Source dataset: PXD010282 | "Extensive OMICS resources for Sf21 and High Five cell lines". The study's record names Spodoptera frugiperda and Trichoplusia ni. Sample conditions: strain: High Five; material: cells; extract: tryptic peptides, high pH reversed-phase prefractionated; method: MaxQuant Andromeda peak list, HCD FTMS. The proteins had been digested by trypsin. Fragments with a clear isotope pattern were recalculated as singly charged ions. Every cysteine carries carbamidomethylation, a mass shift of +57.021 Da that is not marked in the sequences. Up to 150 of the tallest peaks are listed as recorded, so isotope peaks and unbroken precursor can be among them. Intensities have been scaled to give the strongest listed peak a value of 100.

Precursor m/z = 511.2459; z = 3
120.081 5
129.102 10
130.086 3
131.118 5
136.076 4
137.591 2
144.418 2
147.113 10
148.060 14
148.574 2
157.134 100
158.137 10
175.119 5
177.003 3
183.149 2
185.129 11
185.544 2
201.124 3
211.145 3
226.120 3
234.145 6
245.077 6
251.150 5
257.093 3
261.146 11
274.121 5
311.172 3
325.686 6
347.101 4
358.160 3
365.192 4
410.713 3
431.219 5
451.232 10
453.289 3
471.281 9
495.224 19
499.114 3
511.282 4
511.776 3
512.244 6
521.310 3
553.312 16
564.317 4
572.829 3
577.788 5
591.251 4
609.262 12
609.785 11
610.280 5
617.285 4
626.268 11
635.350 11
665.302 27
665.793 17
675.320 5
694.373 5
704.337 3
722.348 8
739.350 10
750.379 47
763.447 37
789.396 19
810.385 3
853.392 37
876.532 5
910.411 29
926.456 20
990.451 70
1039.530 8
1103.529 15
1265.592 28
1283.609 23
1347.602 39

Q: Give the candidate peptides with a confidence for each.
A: AIEDIHNLMNM[Oxidation]SK
Estimated probability: 0.90
Not ruled out: AIEDIHNLM[Oxidation]NMSK 0.05

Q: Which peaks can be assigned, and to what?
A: 129.102 -> y1-H2O, 130.086 -> y1-NH3, 147.113 -> y1, 157.134 -> a2, 158.137 -> a2+i, 185.129 -> b2, 234.145 -> y2, 245.077 -> internal ED, 251.150 -> internal IH, 358.160 -> internal IED, 365.192 -> internal IHN, 495.224 -> y4, 577.788 -> y10-CH4SO^2, 609.785 -> y10^2, 626.268 -> y5, 665.302 -> y11-H2O^2, 665.793 -> y11-NH3^2, 739.350 -> y6, 789.396 -> y7-CH4SO, 853.392 -> y7, 926.456 -> y8-CH4SO, 990.451 -> y8, 1039.530 -> y9-CH4SO, 1103.529 -> y9, 1283.609 -> y11-CH4SO, 1347.602 -> y11

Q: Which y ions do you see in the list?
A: y1, y2, y4, y5, y6, y7, y8, y9, y10 and y11.

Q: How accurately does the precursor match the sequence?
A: Using the theoretical m/z of 511.2463, one obtains an error of -0.8 ppm.

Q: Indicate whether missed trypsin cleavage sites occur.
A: There are none.

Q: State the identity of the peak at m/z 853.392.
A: m/z 853.392 is identified as y7, representing the last 7 residues (NLMNMSK), charge 1+.